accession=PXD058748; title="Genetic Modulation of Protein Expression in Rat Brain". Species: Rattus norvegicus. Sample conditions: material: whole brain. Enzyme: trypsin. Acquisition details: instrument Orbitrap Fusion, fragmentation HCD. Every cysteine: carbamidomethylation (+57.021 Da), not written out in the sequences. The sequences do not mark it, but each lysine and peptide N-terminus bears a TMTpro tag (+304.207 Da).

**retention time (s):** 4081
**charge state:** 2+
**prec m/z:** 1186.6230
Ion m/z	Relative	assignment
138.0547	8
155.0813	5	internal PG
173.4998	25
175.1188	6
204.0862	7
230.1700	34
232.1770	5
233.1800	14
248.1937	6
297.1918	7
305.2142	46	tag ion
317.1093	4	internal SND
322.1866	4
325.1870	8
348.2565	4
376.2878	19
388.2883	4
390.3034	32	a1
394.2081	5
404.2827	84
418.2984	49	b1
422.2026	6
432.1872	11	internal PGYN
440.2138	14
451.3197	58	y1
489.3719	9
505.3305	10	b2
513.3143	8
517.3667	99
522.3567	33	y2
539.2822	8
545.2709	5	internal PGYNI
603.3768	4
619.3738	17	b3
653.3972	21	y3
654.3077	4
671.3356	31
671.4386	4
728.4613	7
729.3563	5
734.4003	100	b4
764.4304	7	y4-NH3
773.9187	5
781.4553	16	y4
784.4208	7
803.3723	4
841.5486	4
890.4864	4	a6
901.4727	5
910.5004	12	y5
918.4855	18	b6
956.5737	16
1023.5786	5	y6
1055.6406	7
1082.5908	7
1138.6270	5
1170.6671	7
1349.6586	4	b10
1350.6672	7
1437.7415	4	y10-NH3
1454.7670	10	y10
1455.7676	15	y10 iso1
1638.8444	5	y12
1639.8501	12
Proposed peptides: {"ISNDPSPGYNIEQMAK": 0.99}
Mods: only the fixed ones; Elemental formula: C91[13C]14H168N22[15N]4O33S; Calculated monoisotopic mass: 2371.2339 Da; Error: -1.0 ppm; Bonds covered: 11 of 15; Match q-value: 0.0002; Protein: tRNA N6-adenosine threonylcarbamoyltransferase (Osgep, Q9WVS2); Protein positions: 170-185; Taxon: Rattus norvegicus; Observed mass: 2371.231 Da